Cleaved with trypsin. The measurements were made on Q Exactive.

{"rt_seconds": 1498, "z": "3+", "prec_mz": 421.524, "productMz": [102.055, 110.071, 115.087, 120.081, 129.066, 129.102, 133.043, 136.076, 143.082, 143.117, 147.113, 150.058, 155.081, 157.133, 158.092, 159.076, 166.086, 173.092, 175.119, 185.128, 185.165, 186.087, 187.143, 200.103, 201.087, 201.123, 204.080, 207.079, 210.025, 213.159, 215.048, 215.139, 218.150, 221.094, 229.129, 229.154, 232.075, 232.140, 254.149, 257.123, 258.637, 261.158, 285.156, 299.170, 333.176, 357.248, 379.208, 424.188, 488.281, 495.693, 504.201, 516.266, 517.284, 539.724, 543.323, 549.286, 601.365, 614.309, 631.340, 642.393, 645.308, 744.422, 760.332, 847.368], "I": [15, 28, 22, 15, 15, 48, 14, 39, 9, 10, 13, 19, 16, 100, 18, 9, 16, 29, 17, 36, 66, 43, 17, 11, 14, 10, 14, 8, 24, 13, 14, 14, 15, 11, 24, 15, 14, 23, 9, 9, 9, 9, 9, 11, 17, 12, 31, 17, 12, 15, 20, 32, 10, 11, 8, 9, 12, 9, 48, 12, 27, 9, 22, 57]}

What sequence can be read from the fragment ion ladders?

The neutral mass calculated from the precursor m/z 421.524 and charge 3+ is 1261.550 Da.

y ladder as read from the C-terminus, with water plus a proton (19.018) as the base:
y1 175.119: +156.101 = R
y2 232.140: +57.021 = G
y3 379.208: +147.068 = F
y4 516.266: +137.058 = H
y5 645.308: +129.042 = E
y6 760.332: +115.024 = D
y7 847.368: +87.036 = S
Subtracting the last y ion from MH+: 415.19 = an unassigned stretch

Result: (415.19 Da)SDEHFGR, incomplete where a mass is shown.

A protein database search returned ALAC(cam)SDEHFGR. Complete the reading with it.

415.19: ALAC(cam), 415.189 by calculation
Calculated mass 1261.551 Da; observed 1261.550 Da.

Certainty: high, 99%
Identified fragments: {"102.055": "imm(E)", "110.071": "imm(H)", "120.081": "imm(F)", "133.043": "imm(C(cam))", "157.133": "a2", "158.092": "y1-17", "175.119": "y1", "185.128": "b2", "232.140": "y2", "258.637": "y4^2", "379.208": "y3", "424.188": "y7^2", "495.693": "y8-17^2", "504.201": "y8^2", "516.266": "y4", "539.724": "y9^2", "645.308": "y5", "760.332": "y6", "847.368": "y7"}